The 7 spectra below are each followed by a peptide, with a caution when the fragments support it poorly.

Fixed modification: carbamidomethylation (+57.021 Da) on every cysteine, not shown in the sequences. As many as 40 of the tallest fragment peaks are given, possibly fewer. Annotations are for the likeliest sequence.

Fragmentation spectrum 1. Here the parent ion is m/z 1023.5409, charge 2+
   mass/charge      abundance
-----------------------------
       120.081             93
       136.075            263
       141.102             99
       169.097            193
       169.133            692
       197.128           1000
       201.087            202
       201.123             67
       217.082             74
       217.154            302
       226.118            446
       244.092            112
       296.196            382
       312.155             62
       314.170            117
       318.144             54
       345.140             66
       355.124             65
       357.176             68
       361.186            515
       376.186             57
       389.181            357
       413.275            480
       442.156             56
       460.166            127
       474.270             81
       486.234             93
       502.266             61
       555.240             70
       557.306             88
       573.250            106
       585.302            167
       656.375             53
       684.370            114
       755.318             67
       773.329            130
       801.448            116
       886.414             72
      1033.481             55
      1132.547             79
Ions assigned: none
Peptide call: no reliable match

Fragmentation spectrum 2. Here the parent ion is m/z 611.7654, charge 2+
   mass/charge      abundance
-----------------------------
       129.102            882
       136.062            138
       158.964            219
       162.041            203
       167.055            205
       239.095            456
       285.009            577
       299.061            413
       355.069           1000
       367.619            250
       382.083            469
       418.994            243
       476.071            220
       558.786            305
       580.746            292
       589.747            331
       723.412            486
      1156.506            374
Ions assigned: none
Peptide call: no reliable match

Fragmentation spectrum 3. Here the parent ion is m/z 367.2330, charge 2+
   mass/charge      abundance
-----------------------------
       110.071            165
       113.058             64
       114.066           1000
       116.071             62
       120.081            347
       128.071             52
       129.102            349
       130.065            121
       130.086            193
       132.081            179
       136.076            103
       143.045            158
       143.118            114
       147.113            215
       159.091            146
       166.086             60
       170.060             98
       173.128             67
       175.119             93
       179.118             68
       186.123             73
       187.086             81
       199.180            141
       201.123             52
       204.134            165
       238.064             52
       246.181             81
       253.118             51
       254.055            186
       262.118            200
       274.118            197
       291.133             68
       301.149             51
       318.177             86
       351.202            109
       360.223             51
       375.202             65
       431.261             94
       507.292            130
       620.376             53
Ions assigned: none
Peptide call: unidentified

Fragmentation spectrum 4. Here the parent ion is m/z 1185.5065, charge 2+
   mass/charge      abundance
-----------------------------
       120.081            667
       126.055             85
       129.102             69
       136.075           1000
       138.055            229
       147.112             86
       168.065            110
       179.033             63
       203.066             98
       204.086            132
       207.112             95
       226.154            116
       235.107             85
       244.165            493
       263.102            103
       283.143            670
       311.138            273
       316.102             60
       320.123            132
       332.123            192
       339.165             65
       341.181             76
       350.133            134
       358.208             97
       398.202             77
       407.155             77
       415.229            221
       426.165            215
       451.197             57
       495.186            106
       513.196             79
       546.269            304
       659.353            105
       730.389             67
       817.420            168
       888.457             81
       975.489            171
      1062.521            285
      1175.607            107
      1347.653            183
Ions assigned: none
Peptide call: unknown

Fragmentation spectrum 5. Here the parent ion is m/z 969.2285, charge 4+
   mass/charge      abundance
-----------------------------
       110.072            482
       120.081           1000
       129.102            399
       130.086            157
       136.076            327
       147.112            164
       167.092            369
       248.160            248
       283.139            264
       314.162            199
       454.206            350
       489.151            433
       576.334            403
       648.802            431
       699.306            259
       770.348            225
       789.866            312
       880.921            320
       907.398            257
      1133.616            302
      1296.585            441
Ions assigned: none
Peptide call: unassigned

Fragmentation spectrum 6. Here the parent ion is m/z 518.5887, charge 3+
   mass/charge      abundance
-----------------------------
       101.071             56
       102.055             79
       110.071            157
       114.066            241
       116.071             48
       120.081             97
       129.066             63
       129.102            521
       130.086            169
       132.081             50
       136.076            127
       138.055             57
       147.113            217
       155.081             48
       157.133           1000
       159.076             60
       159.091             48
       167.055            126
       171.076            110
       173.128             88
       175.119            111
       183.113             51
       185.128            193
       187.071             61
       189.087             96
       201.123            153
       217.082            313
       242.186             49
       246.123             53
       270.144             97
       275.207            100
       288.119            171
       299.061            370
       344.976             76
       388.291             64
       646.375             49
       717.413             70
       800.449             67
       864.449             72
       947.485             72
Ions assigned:
147.113,y1 +K
275.207,y2 +K
388.291,y3 +L
646.375,y5 +EE
717.413,y6 +A
864.449,y7 +M[+15.9949]
185.128,b2 +AI
129.102,y1-H2O
130.086,y1-NH3
800.449,y7-CH4SO
947.485,y8-CH4SO
157.133,a2
288.119,int. TDA
102.055,imm(E)
Peptide call: AITDAAM[+15.9949]M[+15.9949]AEELKK
ID confidence: 95%

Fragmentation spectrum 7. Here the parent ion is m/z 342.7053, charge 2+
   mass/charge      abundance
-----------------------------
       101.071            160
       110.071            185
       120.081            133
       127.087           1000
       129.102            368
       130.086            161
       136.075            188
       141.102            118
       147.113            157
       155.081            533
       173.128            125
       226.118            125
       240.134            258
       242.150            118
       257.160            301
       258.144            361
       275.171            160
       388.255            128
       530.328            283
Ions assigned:
147.113,y1 +K
275.171,y2 +Q
388.255,y3 +I
530.328,y5 +AA
155.081,b2 +GP
226.118,b3 +A
129.102,y1-H2O
130.086,y1-NH3
257.160,y2-H2O
258.144,y2-NH3
127.087,a2
240.134,int. PAA
242.150,int. IQ
101.071,imm(Q)
Peptide call: GPAAIQK
ID confidence: 85%

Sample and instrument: Taxon: Rattus norvegicus. Scent marks, urine or clitoral gland extracts diluted in 25 mM ammonium bicarbonate, in-solution trypsin digestion; nanoLC C18 (50 cm) 3-40% acetonitrile gradient, Q Exactive or Q Exactive HF, DDA top-10 HCD, label-free quantification. enzyme=trypsin.